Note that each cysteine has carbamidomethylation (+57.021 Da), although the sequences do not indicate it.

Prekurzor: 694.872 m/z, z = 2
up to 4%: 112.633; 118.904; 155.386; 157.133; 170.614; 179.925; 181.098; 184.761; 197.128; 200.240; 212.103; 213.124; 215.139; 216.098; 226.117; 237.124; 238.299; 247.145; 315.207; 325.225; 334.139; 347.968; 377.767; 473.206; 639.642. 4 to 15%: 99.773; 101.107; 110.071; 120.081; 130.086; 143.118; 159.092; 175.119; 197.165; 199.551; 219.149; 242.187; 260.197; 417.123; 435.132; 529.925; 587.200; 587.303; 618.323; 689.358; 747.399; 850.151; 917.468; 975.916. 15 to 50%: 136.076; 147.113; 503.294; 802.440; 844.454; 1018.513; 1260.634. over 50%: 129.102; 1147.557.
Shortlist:
1. KLETDLADISQR | 0.99
Modified residues: none; Monoisotopic mass: 1387.7307 Da; Backbone bonds with an ion: 9 of 11; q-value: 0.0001
Annotated peaks: 101.107 -> a1, 175.119 -> y1, 242.187 -> b2, 503.294 -> y4, 587.303 -> b5, 618.323 -> y5, 689.358 -> y6, 802.440 -> y7, 917.468 -> y8, 1018.513 -> y9, 1147.557 -> y10, 1260.634 -> y11

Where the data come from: Material from Schistosoma mansoni was analysed. Recorded for this sample: material: esophageal fragment; time: adult, 45 days after mouse infection. The enzyme used for digestion was trypsin.